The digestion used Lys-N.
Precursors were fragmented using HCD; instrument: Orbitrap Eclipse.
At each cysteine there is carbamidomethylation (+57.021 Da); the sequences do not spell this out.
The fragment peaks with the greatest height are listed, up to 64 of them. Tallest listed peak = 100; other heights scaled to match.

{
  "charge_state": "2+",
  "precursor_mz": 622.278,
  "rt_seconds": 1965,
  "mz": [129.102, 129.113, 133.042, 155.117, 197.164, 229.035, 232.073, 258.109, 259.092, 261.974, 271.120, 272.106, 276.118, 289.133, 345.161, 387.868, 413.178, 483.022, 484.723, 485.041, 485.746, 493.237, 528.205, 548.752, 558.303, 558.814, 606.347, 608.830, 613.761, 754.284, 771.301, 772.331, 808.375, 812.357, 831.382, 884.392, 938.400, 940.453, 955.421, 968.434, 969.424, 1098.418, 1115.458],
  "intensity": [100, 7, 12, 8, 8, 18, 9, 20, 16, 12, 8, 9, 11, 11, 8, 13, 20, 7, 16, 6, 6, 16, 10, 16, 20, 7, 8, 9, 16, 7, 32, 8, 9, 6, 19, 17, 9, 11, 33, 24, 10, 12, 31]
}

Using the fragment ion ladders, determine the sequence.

Neutral precursor mass: 1242.541 Da, from m/z 622.278 at charge 2+.

y series, read from the C-terminus, starting from water plus a proton (19.018):
y2 276.118: +257.100 = a gap that fits A + W, or C(+57.02) + P, or E + Q (order open)
y3 413.178: +137.060 = H
y4 528.205: +115.027 = D
y6 771.301: +243.096 = a gap that fits D + Q, or E + N, or G + W (order open)
y7 884.392: +113.091 = L/I
y8 955.421: +71.029 = A
y9 1115.458: +160.037 = C(+57.02)
Whole peptide (MH+) minus the last y ion: 128.09 = K

b ladder as read from the N-terminus, with a proton (1.007) as the base:
b2 289.133: +288.126 = a gap that fits C(+57.02) + K (order open)
b 831.382: +542.249 = an unresolved gap
b 968.434: +137.052 = H
Whole peptide (MH+, less water) minus the last b ion: 257.10 = a gap that fits A + W, or E + Q (order open)

Partial sequence: KCAL{243.096}DH{257.100}. Any L could be I.

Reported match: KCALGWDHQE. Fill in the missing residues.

GW accounts for the 243.096 gap (calc. 243.101).
QE accounts for the 257.100 gap (calc. 257.101).
The peptide's calculated mass is 1242.545 Da.

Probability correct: 0.99
Annotation: 955.421 = y8+; 771.301 = y6+; 1115.458 = y9+; 968.434 = b8+; 413.178 = y3+; 258.109 = y2-H2O+; 831.382 = b7+; 884.392 = y7+; 484.723 = b8++; 259.092 = y2-NH3+; 548.752 = b9++; 613.761 = prec-NH3++; 133.042 = Imm-C(cam); 1098.418 = y9-NH3+; 289.133 = b2+; 276.118 = y2+; 528.205 = y4+; 938.400 = y8-NH3+; 232.073 = int. CA; 272.106 = b2-NH3+; 345.161 = int. CAL; 271.120 = b2-H2O+; 754.284 = y6-NH3+